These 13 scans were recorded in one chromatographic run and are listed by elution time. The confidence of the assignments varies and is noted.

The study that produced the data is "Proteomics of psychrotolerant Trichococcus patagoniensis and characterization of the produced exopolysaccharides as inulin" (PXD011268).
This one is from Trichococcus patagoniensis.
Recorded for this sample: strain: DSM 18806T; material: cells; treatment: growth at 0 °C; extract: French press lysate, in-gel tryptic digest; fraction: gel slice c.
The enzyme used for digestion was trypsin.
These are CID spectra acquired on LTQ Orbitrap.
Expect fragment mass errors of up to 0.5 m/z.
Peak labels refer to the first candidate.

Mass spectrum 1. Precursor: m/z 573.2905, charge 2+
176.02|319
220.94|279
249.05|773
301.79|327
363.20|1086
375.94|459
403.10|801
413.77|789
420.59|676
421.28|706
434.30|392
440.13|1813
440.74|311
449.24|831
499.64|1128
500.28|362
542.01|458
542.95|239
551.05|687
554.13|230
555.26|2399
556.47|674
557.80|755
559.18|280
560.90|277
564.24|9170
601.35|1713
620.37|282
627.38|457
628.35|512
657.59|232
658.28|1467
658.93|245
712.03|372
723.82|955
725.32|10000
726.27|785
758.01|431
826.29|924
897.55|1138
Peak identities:
  249.05 b2
  363.20 y7 2+
  403.10 b4-H2O
  413.77 y8 2+
  421.28 b4
  434.30 y4
  440.13 y9-H2O 2+
  449.24 y9 2+
  499.64 y10 2+
  500.28 b5-H2O
  564.24 p-H2O 2+
  628.35 y6
  725.32 y7
  726.27 y7 M+1
  826.29 y8
  897.55 y9
Ranked matches:
1. FTATPGHGTTR: 99%
Share of listed intensity explained: 68% | Backbone bonds with an ion: 6 of 10 | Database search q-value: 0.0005 | Taxon: Trichococcus patagoniensis

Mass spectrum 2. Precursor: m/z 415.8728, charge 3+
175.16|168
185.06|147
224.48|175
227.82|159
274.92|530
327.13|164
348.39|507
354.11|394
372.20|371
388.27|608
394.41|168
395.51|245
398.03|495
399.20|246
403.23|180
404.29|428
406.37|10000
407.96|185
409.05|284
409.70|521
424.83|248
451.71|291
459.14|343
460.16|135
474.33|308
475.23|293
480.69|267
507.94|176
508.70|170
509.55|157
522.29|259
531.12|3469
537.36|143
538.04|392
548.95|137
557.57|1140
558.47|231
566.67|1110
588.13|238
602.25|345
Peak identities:
  406.37 y6-H2O 2+
  480.69 y7 2+
  531.12 y8 2+
  557.57 y9-H2O 2+
  566.67 y9 2+
Ranked matches:
1. LATMYSEM[+15.9949]KR: 60%
2. LATM[+15.9949]YSEMKR: 25%
Too few site-determining ions to place the modification firmly.
Taxon: Trichococcus patagoniensis

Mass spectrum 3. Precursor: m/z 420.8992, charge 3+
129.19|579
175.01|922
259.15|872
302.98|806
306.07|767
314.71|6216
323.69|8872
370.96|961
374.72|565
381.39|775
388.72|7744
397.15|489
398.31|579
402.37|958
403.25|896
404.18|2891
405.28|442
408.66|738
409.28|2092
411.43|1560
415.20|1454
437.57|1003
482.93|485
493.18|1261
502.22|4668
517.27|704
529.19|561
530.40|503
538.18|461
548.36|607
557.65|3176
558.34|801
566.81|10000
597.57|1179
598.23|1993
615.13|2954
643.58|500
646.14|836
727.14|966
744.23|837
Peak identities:
  175.01 y1
  259.15 y4 2+
  302.98 y2
  314.71 y5-H2O 2+
  323.69 y5 2+
  404.18 y3
  405.28 y3 M+1
  437.57 y7 2+
  493.18 y8-H2O 2+
  502.22 y8 2+
  517.27 y4
  557.65 y9-H2O 2+
  566.81 y9 2+
  615.13 b5
  646.14 y5
  744.23 b6
Ranked matches:
1. KEEIDELTKR: 99%
Share of listed intensity explained: 62% | Backbone bonds with an ion: 8 of 9 | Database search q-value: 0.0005 | Taxon: Trichococcus patagoniensis

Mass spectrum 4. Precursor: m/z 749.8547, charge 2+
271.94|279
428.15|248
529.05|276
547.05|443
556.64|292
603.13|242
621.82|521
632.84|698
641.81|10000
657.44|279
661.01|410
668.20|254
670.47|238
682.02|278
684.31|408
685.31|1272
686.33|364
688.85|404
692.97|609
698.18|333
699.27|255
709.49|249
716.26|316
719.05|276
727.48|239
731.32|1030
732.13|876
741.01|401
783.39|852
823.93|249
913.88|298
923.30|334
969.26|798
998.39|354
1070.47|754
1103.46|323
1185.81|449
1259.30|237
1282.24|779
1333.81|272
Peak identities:
  641.81 y12 2+
  698.18 b7-H2O
  716.26 b7
  741.01 p-H2O 2+
  783.39 y7
  1070.47 y10
Ranked matches:
1. TDPDTGETYTSAIK: 99%
Share of listed intensity explained: 47% | Backbone bonds with an ion: 3 of 13 | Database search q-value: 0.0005 | Taxon: Trichococcus patagoniensis

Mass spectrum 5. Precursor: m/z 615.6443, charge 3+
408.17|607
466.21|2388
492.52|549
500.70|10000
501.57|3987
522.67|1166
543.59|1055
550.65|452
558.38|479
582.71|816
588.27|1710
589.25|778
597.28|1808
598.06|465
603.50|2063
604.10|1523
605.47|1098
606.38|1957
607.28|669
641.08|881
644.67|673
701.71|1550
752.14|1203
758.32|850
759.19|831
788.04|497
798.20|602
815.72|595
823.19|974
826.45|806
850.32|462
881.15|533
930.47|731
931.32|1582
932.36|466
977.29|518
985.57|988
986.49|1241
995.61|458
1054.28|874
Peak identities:
  701.71 y12 2+
  758.32 b15-H2O 2+
  788.04 y14 2+
  977.29 y8
Ranked matches:
1. QAAATNPTIM[+15.9949]TGFNVHR: 90%
Share of listed intensity explained: 7% | Backbone bonds with an ion: 3 of 16 | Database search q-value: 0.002 | Taxon: Trichococcus patagoniensis

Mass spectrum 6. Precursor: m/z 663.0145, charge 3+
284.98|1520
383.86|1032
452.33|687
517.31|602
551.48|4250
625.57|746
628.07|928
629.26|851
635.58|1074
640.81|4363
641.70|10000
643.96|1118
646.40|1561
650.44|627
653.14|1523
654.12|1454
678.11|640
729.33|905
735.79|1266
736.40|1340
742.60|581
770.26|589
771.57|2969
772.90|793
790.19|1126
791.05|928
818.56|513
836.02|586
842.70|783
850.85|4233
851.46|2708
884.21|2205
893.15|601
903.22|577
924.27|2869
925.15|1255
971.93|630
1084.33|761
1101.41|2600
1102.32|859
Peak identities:
  452.33 y7 2+
  517.31 b5
  551.48 y15-H2O 3+
  625.57 y17 3+
  653.14 y5
  735.79 y13 2+
  742.60 b7
  771.57 y14 2+
  790.19 y6
  842.70 b16 2+
Ranked matches:
1. LGM[+15.9949]KAPQTAGIIHSDFER: 90%
Share of listed intensity explained: 22% | Backbone bonds with an ion: 8 of 17 | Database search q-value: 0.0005 | Taxon: Trichococcus patagoniensis

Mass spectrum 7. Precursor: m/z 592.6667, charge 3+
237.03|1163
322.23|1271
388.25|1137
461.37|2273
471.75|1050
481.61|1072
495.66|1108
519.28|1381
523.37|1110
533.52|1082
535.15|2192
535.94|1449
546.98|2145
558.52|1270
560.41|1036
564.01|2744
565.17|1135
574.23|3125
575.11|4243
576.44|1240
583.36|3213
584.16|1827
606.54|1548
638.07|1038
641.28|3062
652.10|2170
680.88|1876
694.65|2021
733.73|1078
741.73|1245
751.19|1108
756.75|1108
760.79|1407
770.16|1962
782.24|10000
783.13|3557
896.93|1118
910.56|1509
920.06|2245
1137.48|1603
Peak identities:
  388.25 y4
  574.23 b10 2+
  583.36 b5-H2O
  782.24 y14 2+
Ranked matches:
1. IVIM[+15.9949]KDGFVQQIGSPK: 90%
Share of listed intensity explained: 22% | Backbone bonds with an ion: 3 of 15 | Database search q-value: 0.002 | Taxon: Trichococcus patagoniensis

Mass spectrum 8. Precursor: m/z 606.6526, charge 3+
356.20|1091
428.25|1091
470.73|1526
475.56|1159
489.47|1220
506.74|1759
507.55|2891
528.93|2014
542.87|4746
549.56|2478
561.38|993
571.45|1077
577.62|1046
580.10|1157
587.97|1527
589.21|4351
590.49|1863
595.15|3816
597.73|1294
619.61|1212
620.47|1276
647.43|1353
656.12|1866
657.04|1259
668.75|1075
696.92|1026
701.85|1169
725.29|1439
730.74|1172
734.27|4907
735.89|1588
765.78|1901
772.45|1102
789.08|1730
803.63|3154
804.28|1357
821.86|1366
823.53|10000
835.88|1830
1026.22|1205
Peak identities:
  528.93 b5
  542.87 b10 2+
  656.12 b12 2+
  701.85 y13 2+
  734.27 y7
  765.78 y14 2+
  823.53 y15 2+
Ranked matches:
1. TADQIKADIQNLESGSK: 99%
Share of listed intensity explained: 33% | Backbone bonds with an ion: 6 of 16 | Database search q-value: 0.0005 | Taxon: Trichococcus patagoniensis

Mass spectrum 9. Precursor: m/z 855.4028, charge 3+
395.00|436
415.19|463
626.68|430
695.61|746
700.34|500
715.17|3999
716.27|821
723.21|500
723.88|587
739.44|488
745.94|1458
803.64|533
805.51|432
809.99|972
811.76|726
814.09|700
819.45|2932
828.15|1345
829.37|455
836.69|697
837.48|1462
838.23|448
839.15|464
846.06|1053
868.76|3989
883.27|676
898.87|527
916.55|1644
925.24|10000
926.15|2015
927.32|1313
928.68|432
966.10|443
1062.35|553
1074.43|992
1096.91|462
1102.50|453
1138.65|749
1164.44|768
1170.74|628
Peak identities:
  715.17 y7
  716.27 y7 M+1
  745.94 b14 2+
  819.45 b15 2+
  828.15 y8
  868.76 b16 2+
  916.55 b17-H2O 2+
  925.24 b17 2+
  1074.43 y10
  1138.65 b21 2+
Ranked matches:
1. GAAKHEADMEGYETFVIPDDVGGR: 90%
Share of listed intensity explained: 58% | Backbone bonds with an ion: 5 of 23 | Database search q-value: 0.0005 | Taxon: Trichococcus patagoniensis

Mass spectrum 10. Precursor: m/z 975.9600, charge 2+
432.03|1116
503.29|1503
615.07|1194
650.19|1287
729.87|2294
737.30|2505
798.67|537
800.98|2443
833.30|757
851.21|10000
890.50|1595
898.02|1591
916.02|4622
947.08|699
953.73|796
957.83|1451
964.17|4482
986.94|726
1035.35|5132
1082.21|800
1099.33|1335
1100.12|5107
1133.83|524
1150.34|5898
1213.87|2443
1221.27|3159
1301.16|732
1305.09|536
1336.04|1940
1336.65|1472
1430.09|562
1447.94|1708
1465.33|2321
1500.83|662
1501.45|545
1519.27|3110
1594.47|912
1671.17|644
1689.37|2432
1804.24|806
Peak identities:
  432.03 y4
  503.29 y5
  615.07 b6
  650.19 y6
  729.87 b7
  737.30 y7
  800.98 b8
  833.30 y8-H2O
  851.21 y8
  890.50 y17 2+
  898.02 b9-H2O
  916.02 b9
  947.08 y9-NH3
  964.17 y9
  986.94 b10
  1035.35 y10
  1082.21 b11-H2O
  1100.12 b11
  1150.34 y11
  1221.27 y12
  1301.16 b13
  1336.65 y13
  1465.33 y14
  1501.45 b15-H2O
  1519.27 b15
  1594.47 y15
  1689.37 b17
Ranked matches:
1. VAADEEDADAINSFAGLDK: 99%
Share of listed intensity explained: 83% | Backbone bonds with an ion: 14 of 18 | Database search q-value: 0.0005 | Taxon: Trichococcus patagoniensis

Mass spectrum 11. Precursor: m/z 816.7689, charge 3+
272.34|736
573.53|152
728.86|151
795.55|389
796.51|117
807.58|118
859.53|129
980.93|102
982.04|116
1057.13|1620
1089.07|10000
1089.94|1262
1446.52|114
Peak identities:
  272.34 y2
  1057.13 y18-H2O 2+
  1089.07 b19 2+
Ranked matches:
1. FLGGIKDM[+15.9949]PRIPDVM[+15.9949]FIVDPR: 90%
Share of listed intensity explained: 82% | Backbone bonds with an ion: 1 of 20 | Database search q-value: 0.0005 | Taxon: Trichococcus patagoniensis

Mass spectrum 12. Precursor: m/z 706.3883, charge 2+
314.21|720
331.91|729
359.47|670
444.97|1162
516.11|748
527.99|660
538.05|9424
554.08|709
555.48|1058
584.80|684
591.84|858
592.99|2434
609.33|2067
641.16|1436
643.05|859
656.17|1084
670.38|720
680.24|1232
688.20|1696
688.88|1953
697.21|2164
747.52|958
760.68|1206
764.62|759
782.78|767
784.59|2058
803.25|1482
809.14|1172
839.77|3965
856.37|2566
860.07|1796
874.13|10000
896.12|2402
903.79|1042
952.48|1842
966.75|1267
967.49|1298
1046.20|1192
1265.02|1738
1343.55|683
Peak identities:
  444.97 b4
  516.11 b5
  538.05 y4
  592.99 y11 2+
  609.33 y5
  680.24 y6
  697.21 p-H2O 2+
  803.25 b8
  809.14 y7
  856.37 b9-H2O
  874.13 b9
  896.12 y8
  967.49 y9
Ranked matches:
1. ILFAASEAAPFFK: 99%
Share of listed intensity explained: 54% | Backbone bonds with an ion: 7 of 12 | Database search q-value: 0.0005 | Taxon: Trichococcus patagoniensis

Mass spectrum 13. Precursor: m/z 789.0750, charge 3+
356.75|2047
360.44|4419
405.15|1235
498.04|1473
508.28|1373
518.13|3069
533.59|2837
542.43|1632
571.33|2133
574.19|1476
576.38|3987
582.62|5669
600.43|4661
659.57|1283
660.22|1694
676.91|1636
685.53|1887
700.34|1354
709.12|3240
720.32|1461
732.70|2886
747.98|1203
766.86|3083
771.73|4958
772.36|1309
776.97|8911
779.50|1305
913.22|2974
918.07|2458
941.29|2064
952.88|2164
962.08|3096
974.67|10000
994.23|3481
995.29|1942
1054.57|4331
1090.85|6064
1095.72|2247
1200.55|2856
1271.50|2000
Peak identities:
  498.04 b5-NH3 or y9 2+
  518.13 y5
  571.33 y6-H2O
  574.19 a6 or y11-H2O 2+
  676.91 b14-H2O 2+
  772.36 b8
  974.67 b19 2+
  1200.55 b12
  1271.50 b13
Ranked matches:
1. [-17.0265]-QFAKGSAVPALFAVYQDATGNAR: 90%
Share of listed intensity explained: 22% | Backbone bonds with an ion: 5 of 22 | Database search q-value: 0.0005 | Taxon: Trichococcus patagoniensis